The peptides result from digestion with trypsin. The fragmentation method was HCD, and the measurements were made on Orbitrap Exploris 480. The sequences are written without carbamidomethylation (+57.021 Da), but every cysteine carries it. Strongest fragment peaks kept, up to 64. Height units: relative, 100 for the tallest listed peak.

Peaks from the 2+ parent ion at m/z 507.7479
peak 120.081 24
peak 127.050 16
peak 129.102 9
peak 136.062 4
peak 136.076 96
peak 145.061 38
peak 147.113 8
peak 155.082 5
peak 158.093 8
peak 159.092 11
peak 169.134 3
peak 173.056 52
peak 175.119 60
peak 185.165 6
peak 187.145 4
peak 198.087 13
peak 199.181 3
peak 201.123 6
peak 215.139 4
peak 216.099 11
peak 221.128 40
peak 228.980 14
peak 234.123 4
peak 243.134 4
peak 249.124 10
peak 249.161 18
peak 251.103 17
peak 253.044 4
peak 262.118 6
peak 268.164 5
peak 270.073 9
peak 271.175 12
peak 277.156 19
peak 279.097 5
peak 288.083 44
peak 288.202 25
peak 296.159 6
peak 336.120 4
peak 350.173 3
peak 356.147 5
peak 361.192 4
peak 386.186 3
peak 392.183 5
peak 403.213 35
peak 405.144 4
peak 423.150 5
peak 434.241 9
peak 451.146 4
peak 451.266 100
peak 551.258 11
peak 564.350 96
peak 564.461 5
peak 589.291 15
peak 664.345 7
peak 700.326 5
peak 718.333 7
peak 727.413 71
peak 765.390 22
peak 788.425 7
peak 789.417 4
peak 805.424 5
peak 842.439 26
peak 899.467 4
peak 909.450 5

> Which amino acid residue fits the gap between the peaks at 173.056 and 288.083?
The two peaks differ by 115.027; this matches aspartate (D), residue mass 115.027.

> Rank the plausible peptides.
DGDYLYLR
Chance of being right: 95%

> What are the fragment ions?
- 175.119: y1+
- 288.202: y2+
- 451.266: y3+
- 564.350: y4+
- 727.413: y5+
- 842.439: y6+
- 899.467: y7+
- 173.056: b2+
- 288.083: b3+
- 451.146: b4+
- 158.093: y1-NH3+
- 271.175: y2-NH3+
- 434.241: y3-NH3+
- 270.073: b3-H2O+
- 145.061: a2+
- 423.150: a4+
- 249.161: int(YL-CO)
- 251.103: int(DY-CO)
- 277.156: int(YL)
- 279.097: int(DY)
- 336.120: int(GDY)
- 392.183: int(DYL)
- 136.076: Imm-Y